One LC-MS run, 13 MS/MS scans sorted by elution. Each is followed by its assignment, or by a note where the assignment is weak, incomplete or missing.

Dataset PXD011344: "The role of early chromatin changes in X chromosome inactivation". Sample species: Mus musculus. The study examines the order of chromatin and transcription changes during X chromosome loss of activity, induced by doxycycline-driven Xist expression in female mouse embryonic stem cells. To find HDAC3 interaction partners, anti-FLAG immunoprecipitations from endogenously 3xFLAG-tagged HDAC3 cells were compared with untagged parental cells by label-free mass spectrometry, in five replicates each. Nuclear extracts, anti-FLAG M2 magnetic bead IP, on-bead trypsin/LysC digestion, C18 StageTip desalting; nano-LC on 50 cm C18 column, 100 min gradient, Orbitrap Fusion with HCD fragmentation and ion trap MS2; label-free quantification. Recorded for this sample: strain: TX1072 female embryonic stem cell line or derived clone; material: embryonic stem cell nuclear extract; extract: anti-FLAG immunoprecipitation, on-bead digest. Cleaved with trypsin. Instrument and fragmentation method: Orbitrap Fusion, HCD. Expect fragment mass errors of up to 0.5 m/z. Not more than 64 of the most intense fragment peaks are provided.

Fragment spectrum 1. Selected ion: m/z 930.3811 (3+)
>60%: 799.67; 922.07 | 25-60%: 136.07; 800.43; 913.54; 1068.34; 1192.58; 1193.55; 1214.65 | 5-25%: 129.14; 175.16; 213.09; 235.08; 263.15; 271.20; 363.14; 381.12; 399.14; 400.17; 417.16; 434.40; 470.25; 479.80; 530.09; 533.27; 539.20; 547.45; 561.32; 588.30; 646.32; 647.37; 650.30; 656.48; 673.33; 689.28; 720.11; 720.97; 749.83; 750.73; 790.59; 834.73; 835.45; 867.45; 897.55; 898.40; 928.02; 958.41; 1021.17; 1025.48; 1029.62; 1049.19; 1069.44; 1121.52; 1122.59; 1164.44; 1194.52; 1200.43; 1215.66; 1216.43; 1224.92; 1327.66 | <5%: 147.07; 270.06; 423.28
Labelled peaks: 147.07 y1 +K, 363.14 y3 +SE, 434.40 y4 +A, 650.30 y6 +SE, 1068.34 y10, 799.67 y15(2+), 834.73 y16(2+) +A, 1224.92 y23(2+), 270.06 b2 +LR, 958.41 b9, 479.80 b9(2+), 1121.52 b10 +Y, 561.32 b10(2+), 1192.58 b11 +A, 129.14 y1-H2O, 417.16 y4-NH3, 1164.44 a11, 136.07 imm Y, 1069.44 y10 M+1, 1122.59 b10 M+1
Peptide candidates: {"LRADSENDGYAPDGEMSDSESEASEK": "90%"}
Protein: Protein Jade-1 (Jade1, Q6ZPI0); Measured neutral mass: 2788.121 Da

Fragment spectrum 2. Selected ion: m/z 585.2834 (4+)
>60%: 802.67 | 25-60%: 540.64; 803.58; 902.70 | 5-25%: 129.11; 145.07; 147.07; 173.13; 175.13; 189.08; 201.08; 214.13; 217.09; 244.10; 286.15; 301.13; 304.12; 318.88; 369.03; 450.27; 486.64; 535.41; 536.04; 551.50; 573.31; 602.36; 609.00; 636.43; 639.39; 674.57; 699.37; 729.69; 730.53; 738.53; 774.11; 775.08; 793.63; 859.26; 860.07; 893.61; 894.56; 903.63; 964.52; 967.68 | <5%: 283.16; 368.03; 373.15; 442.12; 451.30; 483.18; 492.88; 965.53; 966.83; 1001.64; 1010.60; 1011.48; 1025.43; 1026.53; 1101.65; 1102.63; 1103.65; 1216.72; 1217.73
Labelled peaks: 175.13 y1 +R, 450.27 y3 +FK, 636.43 y5 +SV, 318.88 y5(2+), 893.61 y8 +GTV, 964.52 y9 +A, 1101.65 y10 +H, 551.50 y10(2+), 1216.72 y11 +D, 609.00 y11(2+), 674.57 y12(2+) +M, 738.53 y13(2+) +Q, 774.11 y14(2+) +A, 859.26 y16(2+) +LG, 573.31 y16(3+), 902.70 y17(2+) +S, 602.36 y17(3+), 1010.60 y19(2+) +SE, 145.07 b2 +GS, 286.15 y2-NH3, 214.13 b3-H2O, 301.13 b4-H2O, 535.41 y15(3+) or b6, 793.63 y15-H2O(2+) or b17-H2O(2+), 802.67 y15(2+) or b17(2+), 451.30 y3 M+1, 894.56 y8 M+1, 965.53 y9 M+1, 1102.63 y10 M+1, 1217.73 y11 M+1
Peptide candidates: {"GSSSSESLGAQMDHAGTVSVFKR": "99%"}
Measured neutral mass: 2337.104 Da

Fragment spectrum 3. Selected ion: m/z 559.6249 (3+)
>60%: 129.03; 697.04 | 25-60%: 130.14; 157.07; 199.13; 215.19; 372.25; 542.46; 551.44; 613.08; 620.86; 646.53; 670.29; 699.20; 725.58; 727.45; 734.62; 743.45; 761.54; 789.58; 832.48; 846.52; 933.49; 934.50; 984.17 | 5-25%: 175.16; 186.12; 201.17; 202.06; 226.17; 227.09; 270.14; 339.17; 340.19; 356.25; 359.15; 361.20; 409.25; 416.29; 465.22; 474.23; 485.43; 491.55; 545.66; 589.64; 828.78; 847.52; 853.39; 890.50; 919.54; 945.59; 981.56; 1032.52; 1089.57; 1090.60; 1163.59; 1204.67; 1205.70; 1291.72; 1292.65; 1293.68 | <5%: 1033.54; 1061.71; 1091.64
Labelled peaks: 416.29 y3 +LRK, 743.45 y6 +VLD, 372.25 y6(2+), 846.52 y7 +C, 945.59 y8 +V, 1032.52 y9 +S, 1089.57 y10 +G, 545.66 y10(2+), 1204.67 y11 +D, 1291.72 y12 +S, 646.53 y12(2+), 725.58 y14(2+) +SA, 789.58 y16(2+) +GA, 157.07 b2 +VG, 129.03 a2 or y1-H2O, 847.52 y7 M+1, 1090.60 y10 M+1, 1205.70 y11 M+1
Peptide candidates: {"VGASASDGSVCVLDLRK": "99%"}
Measured neutral mass: 1675.853 Da

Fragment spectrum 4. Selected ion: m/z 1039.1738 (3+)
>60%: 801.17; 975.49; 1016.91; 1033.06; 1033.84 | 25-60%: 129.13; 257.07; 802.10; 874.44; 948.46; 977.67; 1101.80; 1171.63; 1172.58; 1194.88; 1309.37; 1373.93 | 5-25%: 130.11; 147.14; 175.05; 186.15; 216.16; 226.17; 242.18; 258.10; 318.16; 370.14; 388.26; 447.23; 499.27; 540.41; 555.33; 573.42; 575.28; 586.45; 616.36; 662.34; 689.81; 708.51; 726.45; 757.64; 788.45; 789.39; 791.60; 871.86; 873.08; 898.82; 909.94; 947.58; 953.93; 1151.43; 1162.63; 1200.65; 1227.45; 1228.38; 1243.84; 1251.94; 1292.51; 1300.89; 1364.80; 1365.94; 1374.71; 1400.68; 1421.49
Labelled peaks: 147.14 y1 +K, 662.34 y7, 874.44 y9 +PD, 1101.80 y21(2+), 1151.43 y22(2+) +V, 1194.88 y23(2+) +S, 1251.94 y24(2+) +D, 1309.37 y25(2+) +N, 1373.93 y26(2+) +E, 953.93 y27(3+) +I, 977.67 y28(3+) +A, 186.15 b2 +NA, 257.07 b3 +A, 370.14 b4 +I, 499.27 b5 +E, 1227.45 b23(2+), 1364.80 y26-H2O(2+), 689.81 b13-H2O(2+), 129.13 y1-H2O or b3(2+), 1033.06 parent-H2O(3+)
Peptide candidates: {"NAAIENDSVKPTRPSSNAIEFPDANCAGVK": "90%"}
Measured neutral mass: 3114.500 Da

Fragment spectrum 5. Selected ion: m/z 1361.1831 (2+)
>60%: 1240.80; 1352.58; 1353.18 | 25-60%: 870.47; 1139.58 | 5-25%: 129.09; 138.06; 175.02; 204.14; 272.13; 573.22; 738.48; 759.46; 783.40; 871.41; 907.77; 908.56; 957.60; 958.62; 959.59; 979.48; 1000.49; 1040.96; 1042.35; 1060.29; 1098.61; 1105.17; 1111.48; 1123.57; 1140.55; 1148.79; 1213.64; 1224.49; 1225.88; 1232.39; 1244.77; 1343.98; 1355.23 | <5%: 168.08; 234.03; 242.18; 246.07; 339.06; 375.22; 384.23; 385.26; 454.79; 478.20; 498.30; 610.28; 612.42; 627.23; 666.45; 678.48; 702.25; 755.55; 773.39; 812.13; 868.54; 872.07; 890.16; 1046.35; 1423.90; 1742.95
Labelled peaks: 175.02 y1 +R, 246.07 y2 +A, 375.22 y3 +E, 573.22 y5 +PT, 783.40 y7 +PL, 870.47 y8 +S, 1042.35 y10 +GD, 1139.58 y11 +P, 1742.95 y17, 872.07 y17(2+), 1105.17 y21(2+), 1148.79 y22(2+) +S, 1240.80 y24(2+) +PS, 242.18 b2 +QI, 339.06 b3 +P, 610.28 b6 +SSP, 979.48 b9 +LQQ, 1123.57 b22(2+), 1352.58 parent-H2O(2+), 871.41 y8 M+1, 1140.55 y11 M+1
Peptide candidates: {"QIPSSPLQQPASPNHPGDSPLPTEAR": "99%"}
Protein: Supervillin (Svil, Q8K4L3); Measured neutral mass: 2720.352 Da

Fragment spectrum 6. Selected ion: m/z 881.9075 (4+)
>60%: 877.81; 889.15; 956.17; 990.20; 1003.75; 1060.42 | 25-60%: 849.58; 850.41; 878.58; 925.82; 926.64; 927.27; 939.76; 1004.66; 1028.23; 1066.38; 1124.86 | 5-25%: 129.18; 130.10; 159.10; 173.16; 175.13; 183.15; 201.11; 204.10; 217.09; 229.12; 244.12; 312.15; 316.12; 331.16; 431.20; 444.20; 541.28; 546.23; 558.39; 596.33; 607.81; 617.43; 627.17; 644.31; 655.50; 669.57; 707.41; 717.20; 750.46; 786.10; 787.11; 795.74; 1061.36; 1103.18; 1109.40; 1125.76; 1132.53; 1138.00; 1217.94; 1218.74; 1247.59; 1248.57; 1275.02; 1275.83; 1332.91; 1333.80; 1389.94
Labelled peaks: 175.13 y1 +R, 655.50 y11(2+), 786.10 y14(2+) +SSS, 607.81 y16(3+) +HL, 939.76 y17(2+) +G, 1003.75 y19(2+) +GA, 669.57 y19(3+), 1060.42 y20(2+) +I, 707.41 y20(3+), 1124.86 y21(2+) +E, 850.41 y23(3+) +DW, 1332.91 y24(2+) +D, 889.15 y24(3+), 926.64 y25(3+) +L, 990.20 y27(3+) +CS, 1028.23 y28(3+) +N, 1138.00 y31(3+) +SEN, 201.11 b2 +LS, 444.20 b4 +EN, 558.39 b5 +N, 331.16 b6(2+) +C, 431.20 b8(2+) +SL, 183.15 b2-H2O, 312.15 b3-H2O, 541.28 b5-NH3, 644.31 b6-NH3, 173.16 a2, 546.23 y9(2+) or b10(2+), 1217.94 y22(2+) or b23(2+), 159.10 imm W
Peptide candidates: {"LSENNCSLDDWEIGAGHLSSSAFNSEKNESKR": "99%"}
Protein: LIM domain and actin-binding protein 1 (Lima1, Q9ERG0); Measured neutral mass: 3523.601 Da

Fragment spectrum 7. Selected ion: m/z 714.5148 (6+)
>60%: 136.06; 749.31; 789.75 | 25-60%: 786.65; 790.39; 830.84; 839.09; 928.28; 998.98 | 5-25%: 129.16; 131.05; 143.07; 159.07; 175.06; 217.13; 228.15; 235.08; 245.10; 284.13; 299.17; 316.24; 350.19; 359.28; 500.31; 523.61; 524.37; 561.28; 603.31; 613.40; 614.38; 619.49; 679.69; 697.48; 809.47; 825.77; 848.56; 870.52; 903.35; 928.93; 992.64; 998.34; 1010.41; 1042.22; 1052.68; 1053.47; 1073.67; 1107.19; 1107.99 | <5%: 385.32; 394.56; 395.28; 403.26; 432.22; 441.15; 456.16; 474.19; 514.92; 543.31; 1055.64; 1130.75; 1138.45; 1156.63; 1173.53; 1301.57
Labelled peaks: 175.06 y1 +R, 789.75 y6, 395.28 y6(2+), 928.28 y15(2+), 998.34 y26(3+), 1052.68 y27(3+) +Y, 1130.75 y29(3+) +AY, 403.26 b4, 474.19 b5 +A, 561.28 b6 +S, 385.32 b4-H2O, 456.16 b5-H2O, 543.31 b6-H2O, 1055.64 b21-H2O(2+), 131.05 a2, 228.15 a3, 786.65 y13(2+) or y20-H2O(3+), 136.06 imm Y
Peptide candidates: {"SAPFASASSSAYYGGYSRPYGGDKPWPSLLDKEREESLR": "90%"}
Protein: NF-kappa-B-activating protein (Nkap, Q9D0F4); Measured neutral mass: 4281.045 Da

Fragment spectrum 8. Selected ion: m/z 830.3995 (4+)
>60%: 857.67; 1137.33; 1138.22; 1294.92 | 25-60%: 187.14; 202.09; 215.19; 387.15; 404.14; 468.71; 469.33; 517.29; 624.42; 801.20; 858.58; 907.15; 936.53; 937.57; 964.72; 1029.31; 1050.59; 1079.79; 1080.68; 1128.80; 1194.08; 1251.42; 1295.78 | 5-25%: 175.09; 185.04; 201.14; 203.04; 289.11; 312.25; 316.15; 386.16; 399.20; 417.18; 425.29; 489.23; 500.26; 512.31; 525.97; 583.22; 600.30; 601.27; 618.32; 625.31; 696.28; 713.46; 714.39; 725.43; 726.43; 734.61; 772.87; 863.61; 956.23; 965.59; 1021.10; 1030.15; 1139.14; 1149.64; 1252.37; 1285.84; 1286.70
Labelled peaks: 175.09 y1 +R, 312.25 y2 +H, 425.29 y3 +L, 624.42 y6 +GAA, 725.43 y7 +T, 936.53 y9 +PN, 468.71 y9(2+), 1050.59 y10 +N, 525.97 y10(2+), 1149.64 y11 +V, 801.20 y15(2+), 857.67 y16(2+) +L, 907.15 y17(2+) +V, 964.72 y18(2+) +D, 1029.31 y19(2+) +E, 1079.79 y20(2+) +T, 1137.33 y21(2+) +D, 1194.08 y22(2+) +I, 1251.42 y23(2+) +D, 1294.92 y24(2+) +S, 863.61 y24(3+), 202.09 b2 +SN, 289.11 b3 +S, 404.14 b4 +D, 517.29 b5 +I, 618.32 b6 +T, 1285.84 y24-H2O(2+), 185.04 b2-NH3, 386.16 b4-H2O, 387.15 b4-NH3, 500.26 b5-NH3, 600.30 b6-H2O, 713.46 b7-H2O, 489.23 a5, 625.31 y6 M+1, 937.57 y9 M+1
Peptide candidates: {"SNSDITISDIDTEDVLDQHAVNPNTGAALHR": "99%"}
Protein: Signal-induced proliferation-associated 1-like protein 2 (Sipa1l2, Q80TE4); Measured neutral mass: 3317.569 Da

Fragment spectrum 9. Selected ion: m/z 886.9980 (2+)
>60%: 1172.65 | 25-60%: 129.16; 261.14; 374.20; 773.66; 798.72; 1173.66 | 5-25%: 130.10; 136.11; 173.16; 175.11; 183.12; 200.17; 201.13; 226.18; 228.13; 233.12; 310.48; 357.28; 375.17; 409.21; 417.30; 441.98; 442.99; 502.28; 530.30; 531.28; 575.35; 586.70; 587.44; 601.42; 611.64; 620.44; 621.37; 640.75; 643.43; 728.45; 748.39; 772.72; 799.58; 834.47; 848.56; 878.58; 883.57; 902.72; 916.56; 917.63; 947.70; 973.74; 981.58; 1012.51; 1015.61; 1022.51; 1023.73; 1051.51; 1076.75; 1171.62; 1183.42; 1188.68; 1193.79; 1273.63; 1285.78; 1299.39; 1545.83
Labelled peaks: 175.11 y1 +R, 834.47 y7, 947.70 y8 +I, 1172.65 y10 +PQ, 1285.78 y11 +L, 643.43 y11(2+), 1545.83 y13 +PY, 773.66 y13(2+), 228.13 b2 +VK, 601.42 b5 +PYL, 200.17 a2, 136.11 imm Y, 1173.66 y10 M+1
Peptide candidates: {"VKPYLPQICGTVLWR": "98%"}
Protein: Splicing factor 3B subunit 1 (Sf3b1, Q99NB9); Measured neutral mass: 1771.981 Da

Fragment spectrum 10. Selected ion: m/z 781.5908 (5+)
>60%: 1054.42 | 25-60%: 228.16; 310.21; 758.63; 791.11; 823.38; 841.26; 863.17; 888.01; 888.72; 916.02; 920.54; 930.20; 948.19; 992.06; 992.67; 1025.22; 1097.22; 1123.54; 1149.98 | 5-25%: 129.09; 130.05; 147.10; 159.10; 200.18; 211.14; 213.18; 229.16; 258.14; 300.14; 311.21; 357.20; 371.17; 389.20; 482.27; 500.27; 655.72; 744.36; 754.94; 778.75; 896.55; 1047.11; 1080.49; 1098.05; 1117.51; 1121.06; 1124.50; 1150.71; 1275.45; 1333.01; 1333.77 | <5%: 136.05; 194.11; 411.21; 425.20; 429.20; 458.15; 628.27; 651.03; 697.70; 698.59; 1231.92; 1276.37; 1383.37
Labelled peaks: 147.10 y1 +K, 310.21 y2 +Y, 425.20 y3 +D, 213.18 y3(2+), 1054.42 y8, 1047.11 y17(2+), 1231.92 y20(2+) +QLQ, 896.55 y22(3+) +SH, 930.20 y23(3+) +T, 992.06 y25(3+) +DA, 1025.22 y26(3+) +V, 1149.98 y30(3+), 228.16 b2 +VQ, 357.20 b3 +E, 458.15 b4 +T, 1117.51 b11, 129.09 y1-H2O, 211.14 b2-NH3, 200.18 a2, 136.05 imm Y
Peptide candidates: {"VQETSAESVDATSHQLQELRSELLVVTQERDDYK": "90%"}
Protein: MORC family CW-type zinc finger protein 3 (Morc3, F7BJB9); Measured neutral mass: 3902.918 Da

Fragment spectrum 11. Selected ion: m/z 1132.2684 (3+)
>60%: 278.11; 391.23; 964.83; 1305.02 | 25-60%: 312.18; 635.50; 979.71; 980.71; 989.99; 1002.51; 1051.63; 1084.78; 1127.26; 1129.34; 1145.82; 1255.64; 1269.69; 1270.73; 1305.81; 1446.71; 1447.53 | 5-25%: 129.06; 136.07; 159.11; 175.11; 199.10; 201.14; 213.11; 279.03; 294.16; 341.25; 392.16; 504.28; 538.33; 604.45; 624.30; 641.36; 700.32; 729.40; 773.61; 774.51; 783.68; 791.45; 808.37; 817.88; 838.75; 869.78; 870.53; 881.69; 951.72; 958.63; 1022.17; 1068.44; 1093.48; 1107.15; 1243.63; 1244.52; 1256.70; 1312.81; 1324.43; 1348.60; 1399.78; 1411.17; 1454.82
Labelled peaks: 175.11 y1 +R, 312.18 y2 +H, 1269.69 y11, 635.50 y11(2+), 1127.26 y20(2+), 1255.64 y23(2+) +GKA, 1312.81 y24(2+) +D, 1446.71 y27(2+) +PVA, 964.83 y27(3+), 1002.51 y28(3+) +L, 278.11 b2 +YN, 391.23 b3 +I, 504.28 b4 +L, 700.32 b6 +PV, 729.40 b14(2+), 294.16 y2-H2O, 538.33 y5-NH3, 136.07 imm Y, 392.16 b3 M+1, 1270.73 y11 M+1
Peptide candidates: {"YNILPVADGKAPFALQVNTLPLNFDKAGDHR": "90%"}
Protein: Pregnancy zone protein (Pzp, Q61838); Measured neutral mass: 3393.783 Da

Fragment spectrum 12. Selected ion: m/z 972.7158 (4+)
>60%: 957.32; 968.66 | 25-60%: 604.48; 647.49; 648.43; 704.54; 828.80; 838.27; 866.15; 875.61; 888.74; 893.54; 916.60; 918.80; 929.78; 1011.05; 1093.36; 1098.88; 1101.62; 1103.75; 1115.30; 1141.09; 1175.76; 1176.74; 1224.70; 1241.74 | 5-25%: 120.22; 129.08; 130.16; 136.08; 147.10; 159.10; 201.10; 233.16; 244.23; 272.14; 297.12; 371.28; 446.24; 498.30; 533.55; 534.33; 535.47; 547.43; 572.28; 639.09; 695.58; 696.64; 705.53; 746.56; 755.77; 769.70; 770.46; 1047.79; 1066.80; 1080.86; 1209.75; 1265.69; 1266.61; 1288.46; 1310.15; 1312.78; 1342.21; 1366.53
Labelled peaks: 147.10 y1 +K, 534.33 y5, 647.49 y6 +L, 746.56 y7 +V, 916.60 y9 +GL, 1265.69 y11 +YW, 1066.80 y19(2+), 1175.76 y21(2+) +AM(ox), 547.43 b10(2+), 604.48 b11(2+) +N, 704.54 b13(2+) +SL, 929.78 b25(3+), 1209.75 b33(3+), 129.08 y1-H2O, 244.23 y2-H2O, 498.30 b5-H2O, 968.66 parent-H2O(4+), 136.08 imm Y
Peptide candidates: {"ASEDLRNVAHNSLMAM(ox)AEETGEHLYWGLVLGSQDK": "80%", "ASEDLRNVAHNSLM(ox)AMAEETGEHLYWGLVLGSQDK": "10%"}
Protein: Complement C4-B (C4b, P01029); Measured neutral mass: 3886.834 Da

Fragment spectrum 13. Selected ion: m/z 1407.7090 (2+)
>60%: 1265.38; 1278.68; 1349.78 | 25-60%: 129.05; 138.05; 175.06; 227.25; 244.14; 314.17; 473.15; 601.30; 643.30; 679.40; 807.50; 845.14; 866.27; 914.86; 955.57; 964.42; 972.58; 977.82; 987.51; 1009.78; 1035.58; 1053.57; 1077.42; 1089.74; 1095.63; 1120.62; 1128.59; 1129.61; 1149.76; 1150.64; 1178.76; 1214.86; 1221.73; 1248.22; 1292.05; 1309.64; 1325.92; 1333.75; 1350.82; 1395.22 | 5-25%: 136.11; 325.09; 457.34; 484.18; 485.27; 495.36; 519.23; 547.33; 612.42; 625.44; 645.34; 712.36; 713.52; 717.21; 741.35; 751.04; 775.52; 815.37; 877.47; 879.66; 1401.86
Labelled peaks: 175.06 y1 +R, 1035.58 y9, 1221.73 y11 +AD, 1278.68 y12 +G, 1349.78 y13 +A, 775.52 y15(2+) +TV, 1128.59 y21(2+), 1214.86 y23(2+) +TA, 1265.38 y24(2+) +T, 987.51 b9, 741.35 b7-H2O, 1150.64 y10 or b10, 136.11 imm Y, 1350.82 y13 M+1
Peptide candidates: {"WVTTASLLDYDTVAGADKFGNICVVR": "90%"}
Protein: Splicing factor 3B subunit 3 (Sf3b3, Q921M3); Measured neutral mass: 2813.403 Da